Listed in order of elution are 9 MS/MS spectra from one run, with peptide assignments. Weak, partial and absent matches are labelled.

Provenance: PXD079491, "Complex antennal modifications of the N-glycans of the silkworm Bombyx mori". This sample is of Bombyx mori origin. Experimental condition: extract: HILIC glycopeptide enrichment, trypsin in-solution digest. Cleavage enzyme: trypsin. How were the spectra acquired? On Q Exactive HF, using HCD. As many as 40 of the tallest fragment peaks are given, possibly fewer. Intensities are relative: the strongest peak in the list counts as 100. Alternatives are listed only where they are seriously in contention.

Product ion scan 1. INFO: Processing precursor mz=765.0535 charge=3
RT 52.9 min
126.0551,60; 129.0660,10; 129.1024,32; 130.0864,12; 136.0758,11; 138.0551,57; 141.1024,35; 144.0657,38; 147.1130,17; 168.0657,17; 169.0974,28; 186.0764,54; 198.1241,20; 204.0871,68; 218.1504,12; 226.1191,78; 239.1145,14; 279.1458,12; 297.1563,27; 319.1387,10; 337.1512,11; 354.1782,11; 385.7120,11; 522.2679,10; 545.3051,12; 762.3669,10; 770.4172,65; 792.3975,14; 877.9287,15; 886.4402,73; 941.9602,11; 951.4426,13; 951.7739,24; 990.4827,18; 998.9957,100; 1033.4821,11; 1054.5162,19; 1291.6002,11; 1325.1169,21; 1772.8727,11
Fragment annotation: 147.1130 y1 +K | 218.1504 y2 +A | 545.3051 y5 +AQQ | 770.4172 y7 +PQ | 385.7120 y7++ | 886.4402 y15++ | 998.9957 y17++ +PQ | 169.0974 b2 +AP | 297.1563 b3 +Q | 522.2679 b5 +PQ | 129.1024 y1-H2O | 130.0864 y1-NH3 | 877.9287 y15-NH3++ | 941.9602 y16-NH3++ | 990.4827 y17-NH3++ | 1054.5162 y18-NH3++ | 279.1458 b3-H2O | 141.1024 a2 | 198.1241 internal PQ-CO | 226.1191 internal PQ | 354.1782 internal QPQ
Ranking:
1. APQPQPQQQLEQQPQAQQAK + a sodium ion in place of a proton (+21.982 Da) (site open): toss-up

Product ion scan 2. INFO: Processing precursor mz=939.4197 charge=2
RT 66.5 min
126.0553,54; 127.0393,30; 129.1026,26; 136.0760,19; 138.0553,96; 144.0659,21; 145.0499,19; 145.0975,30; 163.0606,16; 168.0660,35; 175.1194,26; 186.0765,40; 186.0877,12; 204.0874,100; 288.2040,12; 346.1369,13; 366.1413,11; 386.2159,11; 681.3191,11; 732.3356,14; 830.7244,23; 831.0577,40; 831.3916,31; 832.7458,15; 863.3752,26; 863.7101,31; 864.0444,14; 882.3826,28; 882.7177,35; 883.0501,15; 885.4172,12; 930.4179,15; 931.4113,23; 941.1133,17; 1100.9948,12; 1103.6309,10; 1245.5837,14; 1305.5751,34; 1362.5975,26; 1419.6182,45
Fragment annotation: 175.1194 y1 +R | 681.3191 y7 | 931.4113 y9 +SY | 1305.5751 y13 | 1362.5975 y14 +G | 1419.6182 y15 +G | 346.1369 b3 +[Carbamidomethyl]-SSN | 930.4179 prec-H2O++ | 136.0760 imm(Y)
Ranking:
1. [Carbamidomethyl]-SSNLGGPGGYSYSSTSSGR: long shot

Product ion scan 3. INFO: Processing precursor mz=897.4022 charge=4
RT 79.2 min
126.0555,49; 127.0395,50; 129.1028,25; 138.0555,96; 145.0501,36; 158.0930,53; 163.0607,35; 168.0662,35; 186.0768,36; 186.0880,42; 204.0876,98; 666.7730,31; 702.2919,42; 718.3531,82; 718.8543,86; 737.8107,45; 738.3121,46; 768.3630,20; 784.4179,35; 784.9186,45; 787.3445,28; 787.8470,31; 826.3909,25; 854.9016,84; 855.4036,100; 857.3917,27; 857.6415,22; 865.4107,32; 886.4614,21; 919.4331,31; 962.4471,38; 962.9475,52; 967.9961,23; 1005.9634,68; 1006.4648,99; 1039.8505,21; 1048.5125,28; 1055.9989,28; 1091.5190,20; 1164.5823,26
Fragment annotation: 1164.5823 y10 | 718.3531 y13++ +PSS | 826.3909 y15++ +SE | 854.9016 y16++ +G | 962.4471 y18++ +SQ | 1005.9634 y19++ +S | 666.7730 b11++ | 702.2919 b12++ +A | 737.8107 b13++ +A | 787.3445 b14++ +V | 158.0930 y1-NH3 | 718.8543 y13++ isotope | 738.3121 b13++ isotope | 787.8470 b14++ isotope | 855.4036 y16++ isotope | 962.9475 y18++ isotope | 1006.4648 y19++ isotope
Ranking:
1. EWEESRGEEEAAAVSSQGSEPSSPHQQIAEEGR as its M+3 isotope: toss-up
2. EWEESRGEEEAAAVSSQ[Deamidated]GSEPSSPHQQIAEEGR as its M+2 isotope: toss-up
Deamidation and a 13C precursor both add about 1 Da.

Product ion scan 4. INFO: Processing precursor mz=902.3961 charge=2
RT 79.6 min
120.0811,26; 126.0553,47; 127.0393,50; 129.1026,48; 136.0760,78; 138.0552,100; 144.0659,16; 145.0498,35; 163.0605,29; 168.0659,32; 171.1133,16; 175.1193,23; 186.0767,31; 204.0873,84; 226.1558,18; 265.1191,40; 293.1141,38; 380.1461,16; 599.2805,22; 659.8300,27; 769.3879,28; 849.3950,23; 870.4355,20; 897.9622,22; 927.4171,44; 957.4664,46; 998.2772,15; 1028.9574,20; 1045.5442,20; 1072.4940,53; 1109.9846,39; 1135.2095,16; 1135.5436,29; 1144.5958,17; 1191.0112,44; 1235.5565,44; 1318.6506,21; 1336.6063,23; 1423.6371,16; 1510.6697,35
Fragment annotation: 175.1193 y1 +R | 599.2805 y5 | 769.3879 y7 +GL | 870.4355 y8 +T | 957.4664 y9 +S | 1072.4940 y10 +D | 1235.5565 y11 +Y | 1336.6063 y12 +T | 1423.6371 y13 +S | 1510.6697 y14 +S | 293.1141 b2 +YE | 380.1461 b3 +S | 265.1191 a2 | 136.0760 imm(Y)
Ranking:
1. YESSTYDSTGLSSYSR as its M+1 isotope: near certain
Chemical formula: C76H111N19O32
Theoretical neutral mass: 1801.7643 Da

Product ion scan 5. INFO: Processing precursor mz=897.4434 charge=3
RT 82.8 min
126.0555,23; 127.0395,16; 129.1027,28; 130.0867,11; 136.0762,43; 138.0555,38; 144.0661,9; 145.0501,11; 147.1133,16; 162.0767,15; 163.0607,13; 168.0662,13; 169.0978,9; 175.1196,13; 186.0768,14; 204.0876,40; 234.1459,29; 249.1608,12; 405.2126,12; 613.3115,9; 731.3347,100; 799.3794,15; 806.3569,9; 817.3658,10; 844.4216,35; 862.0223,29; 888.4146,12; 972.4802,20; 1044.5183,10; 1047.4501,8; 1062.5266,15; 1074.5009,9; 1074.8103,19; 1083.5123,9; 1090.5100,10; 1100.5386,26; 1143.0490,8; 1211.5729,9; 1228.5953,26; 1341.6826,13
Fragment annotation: 147.1133 y1 +K | 234.1459 y2 +S | 1143.0490 y21++ | 405.2126 b3 +LYQ | 613.3115 b5 +HA | 799.3794 b7 +AD | 1090.5100 b20++ | 129.1027 y1-H2O | 130.0867 y1-NH3 | 249.1608 a2 | 136.0762 imm(Y)
Ranking:
1. LYQHAADISANESSQHQGIEYISK as its M+1 isotope: very likely
Chemical formula: C116H177N33O41
Theoretical neutral mass: 2688.2780 Da

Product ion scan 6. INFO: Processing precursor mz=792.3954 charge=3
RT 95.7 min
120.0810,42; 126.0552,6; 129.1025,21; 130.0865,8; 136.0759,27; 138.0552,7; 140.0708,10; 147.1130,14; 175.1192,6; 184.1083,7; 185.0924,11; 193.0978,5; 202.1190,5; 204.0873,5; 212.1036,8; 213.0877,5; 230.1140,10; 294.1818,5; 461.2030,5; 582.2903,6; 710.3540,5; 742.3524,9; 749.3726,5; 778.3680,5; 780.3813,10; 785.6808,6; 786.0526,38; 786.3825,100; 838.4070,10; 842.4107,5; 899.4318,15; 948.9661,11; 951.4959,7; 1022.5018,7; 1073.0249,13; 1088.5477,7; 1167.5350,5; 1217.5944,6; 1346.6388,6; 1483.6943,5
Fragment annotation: 147.1130 y1 +K | 294.1818 y2 +F | 582.2903 y5 +SNS | 710.3540 y6 +Q | 838.4070 y7 +Q | 951.4959 y8 +I | 1088.5477 y9 +H | 1217.5944 y10 +E | 1346.6388 y11 +E | 1483.6943 y12 +H | 742.3524 y12++ | 842.4107 y14++ +SL | 899.4318 y15++ +N | 948.9661 y16++ +V | 1022.5018 y17++ +F | 1073.0249 y18++ +T | 749.3726 y19+++ +T | 230.1140 b2 +QT | 778.3680 b7 | 129.1025 y1-H2O | 130.0865 y1-NH3 | 212.1036 b2-H2O | 213.0877 b2-NH3 | 461.2030 b4-NH3 | 202.1190 a2 | 786.0526 prec-H2O+++ | 786.3825 prec-NH3+++ | 120.0810 imm(F)
Ranking:
1. QTTFVNSLHEEHIQQSNSFK as its M+1 isotope: near certain
Chemical formula: C103H156N30O35
Theoretical neutral mass: 2373.1349 Da

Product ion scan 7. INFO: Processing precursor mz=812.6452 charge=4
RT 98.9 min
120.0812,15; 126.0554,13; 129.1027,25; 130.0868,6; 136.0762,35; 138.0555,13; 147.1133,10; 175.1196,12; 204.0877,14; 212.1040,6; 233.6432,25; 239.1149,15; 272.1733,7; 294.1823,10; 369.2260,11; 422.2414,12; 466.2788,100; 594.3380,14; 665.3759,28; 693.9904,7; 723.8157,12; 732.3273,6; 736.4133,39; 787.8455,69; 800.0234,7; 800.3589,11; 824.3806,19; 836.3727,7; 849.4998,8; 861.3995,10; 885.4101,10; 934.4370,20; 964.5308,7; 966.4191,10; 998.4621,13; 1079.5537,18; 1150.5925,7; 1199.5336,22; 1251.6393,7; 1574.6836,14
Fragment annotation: 175.1196 y1 +R | 272.1733 y2 +P | 369.2260 y3 +P | 466.2788 y4 +P | 233.6432 y4++ | 594.3380 y5 +Q | 665.3759 y6 +A | 736.4133 y7 +A | 849.4998 y8 +I | 964.5308 y9 +D | 1079.5537 y10 +D | 1150.5925 y11 +A | 1251.6393 y12 +T | 239.1149 b2 +TH | 966.4191 b8 | 723.8157 b12++ | 1574.6836 b13 +Q | 787.8455 b13++ | 836.3727 b14++ +P | 934.4370 b16++ +PV | 998.4621 b17++ +Q | 1199.5336 b21++ | 800.0234 b21+++ | 861.3995 b23+++ +IA | 294.1823 internal PPV | 422.2414 internal QPPV | 120.0812 imm(F) | 136.0762 imm(Y) | 800.3589 b21+++ isotope
Ranking:
1. THNSQFNHPYGYQPPVQTADDIAAQPPPR as its M+1 isotope: near certain
Chemical formula: C144H208N42O45
Theoretical neutral mass: 3245.5279 Da

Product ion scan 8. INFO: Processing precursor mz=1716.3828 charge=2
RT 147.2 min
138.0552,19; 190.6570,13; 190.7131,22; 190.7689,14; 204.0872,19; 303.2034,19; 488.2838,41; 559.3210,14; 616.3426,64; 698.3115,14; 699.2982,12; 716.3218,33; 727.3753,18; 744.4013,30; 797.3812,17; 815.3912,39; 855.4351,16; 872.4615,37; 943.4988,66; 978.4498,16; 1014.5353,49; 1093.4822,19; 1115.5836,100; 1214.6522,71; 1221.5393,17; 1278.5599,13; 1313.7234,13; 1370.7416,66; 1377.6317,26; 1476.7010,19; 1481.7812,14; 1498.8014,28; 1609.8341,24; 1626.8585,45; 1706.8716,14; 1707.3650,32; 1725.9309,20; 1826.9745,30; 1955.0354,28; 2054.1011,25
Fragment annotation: 303.2034 y3 +GVK | 488.2838 y5 +GQ | 559.3210 y6 +A | 616.3426 y7 +G | 744.4013 y8 +Q | 872.4615 y9 +Q | 943.4988 y10 +A | 1014.5353 y11 +A | 1115.5836 y12 +T | 1214.6522 y13 +V | 1313.7234 y14 +V | 1370.7416 y15 +G | 1498.8014 y16 +Q | 1626.8585 y17 +Q | 1725.9309 y18 +V | 1826.9745 y19 +T | 1955.0354 y20 +Q | 2054.1011 y21 +V | 716.3218 b7 | 815.3912 b8 +V | 978.4498 b9 +Y | 1093.4822 b10 +D | 1221.5393 b11 +Q | 1278.5599 b12 +G | 1377.6317 b13 +V | 1476.7010 b14 +V | 727.3753 y8-NH3 | 855.4351 y9-NH3 | 1481.7812 y16-NH3 | 1609.8341 y17-NH3 | 698.3115 b7-H2O | 699.2982 b7-NH3 | 797.3812 b8-H2O | 1706.8716 prec-H2O++ | 1707.3650 prec-NH3++
Ranking:
1. VTSDQGQVYDQGVVQTVQQGVVTAAQQGAGQGVK as its M+1 isotope: near certain
Chemical formula: C144H236N44O53
Theoretical neutral mass: 3429.7124 Da

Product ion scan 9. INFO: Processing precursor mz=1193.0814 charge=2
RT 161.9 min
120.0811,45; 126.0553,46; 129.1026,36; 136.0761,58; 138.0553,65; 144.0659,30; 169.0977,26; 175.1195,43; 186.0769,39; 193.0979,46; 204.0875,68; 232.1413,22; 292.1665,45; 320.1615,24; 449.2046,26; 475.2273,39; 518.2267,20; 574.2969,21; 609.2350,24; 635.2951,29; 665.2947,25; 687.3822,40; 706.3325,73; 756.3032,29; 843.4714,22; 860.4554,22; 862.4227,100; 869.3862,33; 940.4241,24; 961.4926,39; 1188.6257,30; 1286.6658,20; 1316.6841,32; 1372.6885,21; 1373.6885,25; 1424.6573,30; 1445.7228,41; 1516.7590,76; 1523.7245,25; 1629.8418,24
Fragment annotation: 175.1195 y1 +R | 635.2951 y6 | 706.3325 y7 +A | 862.4227 y9 +GV | 961.4926 y10 +V | 1188.6257 y12 +NL | 1316.6841 y13 +Q | 1445.7228 y14 +E | 1516.7590 y15 +A | 1629.8418 y16 +I | 320.1615 b2 +[Carbamidomethyl]-YV | 449.2046 b3 +E | 609.2350 b4 +C[Carbamidomethyl] | 756.3032 b5 +F | 869.3862 b6 +I | 940.4241 b7 +A | 1424.6573 b11 | 1523.7245 b12 +V | 193.0979 a1 | 292.1665 a2 | 120.0811 imm(F) | 136.0761 imm(Y)
Ranking:
1. [Carbamidomethyl]-YVEC[Carbamidomethyl]FIAEQNLVGVATGAAC[Carbamidomethyl]R: likely